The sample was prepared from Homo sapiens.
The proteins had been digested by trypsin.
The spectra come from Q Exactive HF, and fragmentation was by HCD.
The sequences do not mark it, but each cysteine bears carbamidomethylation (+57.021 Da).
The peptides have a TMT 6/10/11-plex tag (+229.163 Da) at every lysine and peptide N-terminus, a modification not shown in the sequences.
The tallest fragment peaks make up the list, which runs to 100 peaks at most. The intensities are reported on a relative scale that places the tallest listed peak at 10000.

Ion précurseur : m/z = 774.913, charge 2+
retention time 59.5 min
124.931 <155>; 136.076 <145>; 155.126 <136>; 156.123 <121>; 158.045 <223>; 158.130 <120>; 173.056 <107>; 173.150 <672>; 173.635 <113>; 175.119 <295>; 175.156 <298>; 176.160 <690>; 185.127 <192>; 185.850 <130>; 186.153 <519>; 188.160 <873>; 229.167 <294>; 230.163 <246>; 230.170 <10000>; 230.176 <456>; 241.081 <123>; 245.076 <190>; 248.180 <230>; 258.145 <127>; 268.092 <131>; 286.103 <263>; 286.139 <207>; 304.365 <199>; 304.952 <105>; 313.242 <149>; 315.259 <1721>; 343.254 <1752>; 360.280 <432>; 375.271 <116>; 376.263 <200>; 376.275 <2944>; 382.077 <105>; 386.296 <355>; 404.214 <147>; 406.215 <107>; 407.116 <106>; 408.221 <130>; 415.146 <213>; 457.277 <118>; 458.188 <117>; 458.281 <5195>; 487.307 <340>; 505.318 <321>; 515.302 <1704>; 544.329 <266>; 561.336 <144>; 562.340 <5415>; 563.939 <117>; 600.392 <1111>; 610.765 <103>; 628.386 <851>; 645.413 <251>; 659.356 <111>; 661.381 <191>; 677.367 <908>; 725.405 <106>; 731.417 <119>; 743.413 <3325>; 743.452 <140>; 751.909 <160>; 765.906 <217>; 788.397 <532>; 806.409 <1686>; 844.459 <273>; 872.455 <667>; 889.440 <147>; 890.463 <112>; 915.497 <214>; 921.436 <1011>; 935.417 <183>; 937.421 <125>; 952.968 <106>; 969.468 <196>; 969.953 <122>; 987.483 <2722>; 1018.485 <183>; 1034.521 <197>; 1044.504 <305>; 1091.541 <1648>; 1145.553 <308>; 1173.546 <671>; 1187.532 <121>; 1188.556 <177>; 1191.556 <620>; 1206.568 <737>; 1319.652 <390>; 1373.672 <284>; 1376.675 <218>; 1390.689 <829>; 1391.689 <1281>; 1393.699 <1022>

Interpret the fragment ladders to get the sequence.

The precursor at m/z 774.913, charge 2+, has a neutral mass of 1547.811 Da.

We read the y series from the C-terminus, starting from water plus a proton (19.018):
y1 376.275: +357.257 = K(+229.16)
y2 505.318: +129.043 = E
y3 562.340: +57.022 = G
y4 677.367: +115.027 = D
y5 806.409: +129.042 = E
y6 921.436: +115.027 = D
y7 1034.521: +113.085 = L/I
y8 1091.541: +57.020 = G
y9 1206.568: +115.027 = D
Taking the last y ion from MH+ leaves 342.25 = L/I with the terminal +229.16

Take a proton (1.007) as the start and read the b series from the N-terminus:
b1 343.254: +342.247 = L/I with the terminal +229.16
b2 458.281: +115.027 = D
b3 515.302: +57.021 = G
b4 628.386: +113.084 = L/I
b5 743.413: +115.027 = D
b6 872.455: +129.042 = E
b7 987.483: +115.028 = D
b8 1044.504: +57.021 = G
b9 1173.546: +129.042 = E
MH+ - H2O - last b ion: 357.26 = K(+229.16)

Record: peptide LDGLDEDGEK, matched; mass 1547.808 Da, calculated. Caveat: nothing in these steps tells L from I.

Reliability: very strong, 99%
Peak annotations: int. DG 173.056, cleaved tag 230.170, int. DE 245.076, int. DGL 286.139, a1 315.259, b1 343.254, y1 376.275, b2 458.281, a3 487.307, y2 505.318, b3 515.302, y3-H2O 544.329, y3 562.340, a4 600.392, b4 628.386, y4-H2O 659.356, y4 677.367, b5-H2O 725.405, b5 743.413, prec-H2O²⁺ 765.906, y5-H2O 788.397, y5 806.409, a6 844.459, b6 872.455, y6 921.436, b7-H2O 969.468, b7 987.483, y7 1034.521, b8 1044.504, y8 1091.541, a9 1145.553, b9 1173.546, y9-H2O 1188.556, y9 1206.568